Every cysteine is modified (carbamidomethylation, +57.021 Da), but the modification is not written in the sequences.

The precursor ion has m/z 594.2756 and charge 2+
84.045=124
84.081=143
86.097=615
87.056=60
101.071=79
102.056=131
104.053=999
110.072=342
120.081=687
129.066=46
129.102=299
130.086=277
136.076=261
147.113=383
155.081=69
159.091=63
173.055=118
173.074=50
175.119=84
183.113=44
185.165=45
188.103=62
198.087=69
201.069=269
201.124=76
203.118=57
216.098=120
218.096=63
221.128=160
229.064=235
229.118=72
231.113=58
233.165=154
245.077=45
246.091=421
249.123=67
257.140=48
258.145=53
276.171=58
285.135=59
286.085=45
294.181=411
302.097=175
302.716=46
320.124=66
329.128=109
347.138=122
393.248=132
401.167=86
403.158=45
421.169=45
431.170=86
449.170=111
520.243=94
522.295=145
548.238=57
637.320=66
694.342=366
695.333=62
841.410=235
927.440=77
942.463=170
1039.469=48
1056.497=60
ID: MNTFGDEVFK
Match probability: 99%
Next best: none in contention
Mods: none | Molecular formula: C53H78N12O17S | Precursor error: +3.2 ppm | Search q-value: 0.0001 | From protein: Laminin-like protein lam-2 (lam-2, Q18823) | Protein's organism: Caenorhabditis elegans
Matched peaks: 84.045 = immonium E-18, 84.081 = immonium K-17, 87.056 = immonium N, 102.056 = immonium E, 104.053 = immonium M, 120.081 = immonium F, 129.102 = y1-18, 130.086 = y1-17, 147.113 = y1, 173.055 = int GD, 188.103 = int NT-28, 198.087 = int NT-18, 201.124 = int EV-28, 216.098 = int NT, 218.096 = a2, 221.128 = int TF-28, 229.064 = b2-17, 229.118 = int EV, 231.113 = int TF-18, 245.077 = int DE, 246.091 = b2, 249.123 = int TF, 276.171 = y2-18, 294.181 = y2, 302.097 = int GDE, 320.124 = int FGD, 329.128 = b3-18, 347.138 = b3, 393.248 = y3, 401.167 = int GDEV, 421.169 = int TFGD, 449.170 = int FGDE, 520.243 = y9-17(2+), 522.295 = y4, 637.320 = y5, 694.342 = y6, 841.410 = y7, 942.463 = y8, 1039.469 = y9-17, 1056.497 = y9

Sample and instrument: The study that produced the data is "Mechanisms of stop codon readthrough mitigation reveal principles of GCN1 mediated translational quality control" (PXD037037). Organisms in this study: Caenorhabditis elegans and Homo sapiens. The protease here was trypsin. The fragmentation method was HCD, and the measurements were made on Q Exactive HF.